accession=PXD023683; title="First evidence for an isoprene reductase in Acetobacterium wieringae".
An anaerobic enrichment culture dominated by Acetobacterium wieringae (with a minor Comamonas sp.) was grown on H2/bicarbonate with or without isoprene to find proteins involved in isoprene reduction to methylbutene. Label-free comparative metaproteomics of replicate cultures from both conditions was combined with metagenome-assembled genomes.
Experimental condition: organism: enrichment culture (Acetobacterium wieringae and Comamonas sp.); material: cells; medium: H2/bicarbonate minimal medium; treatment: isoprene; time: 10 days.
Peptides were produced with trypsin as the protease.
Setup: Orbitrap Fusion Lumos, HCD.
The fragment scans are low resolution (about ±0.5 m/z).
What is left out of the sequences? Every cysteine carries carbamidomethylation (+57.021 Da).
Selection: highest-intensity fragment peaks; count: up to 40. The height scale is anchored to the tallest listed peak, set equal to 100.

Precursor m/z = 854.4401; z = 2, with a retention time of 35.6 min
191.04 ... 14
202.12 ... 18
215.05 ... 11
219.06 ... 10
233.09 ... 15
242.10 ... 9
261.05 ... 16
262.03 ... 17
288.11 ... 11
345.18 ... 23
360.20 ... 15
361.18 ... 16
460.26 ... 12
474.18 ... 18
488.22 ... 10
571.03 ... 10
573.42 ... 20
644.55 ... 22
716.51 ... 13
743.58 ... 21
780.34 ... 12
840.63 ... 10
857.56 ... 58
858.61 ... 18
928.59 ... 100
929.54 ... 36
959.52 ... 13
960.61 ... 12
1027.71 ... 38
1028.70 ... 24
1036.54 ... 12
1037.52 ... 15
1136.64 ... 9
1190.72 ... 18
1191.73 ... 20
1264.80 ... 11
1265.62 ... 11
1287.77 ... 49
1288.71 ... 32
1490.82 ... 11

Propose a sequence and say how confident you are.
- SMSDPYVANGIVIVSR: 99%

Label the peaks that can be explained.
- a2+, 191.04
- b2-NH3+, 202.12
- b2+, 219.06
- b3-H2O+, 288.11
- y3+, 361.18
- y5+, 573.42
- y12++, 644.55
- y7+, 743.58
- b7+, 780.34
- y8+, 857.56
- y8+ isotope, 858.61
- y9+, 928.59
- y9+ isotope, 929.54
- y10+, 1027.71
- y10+ isotope, 1028.70
- y11+, 1190.72
- y12+, 1287.77
- y12+ isotope, 1288.71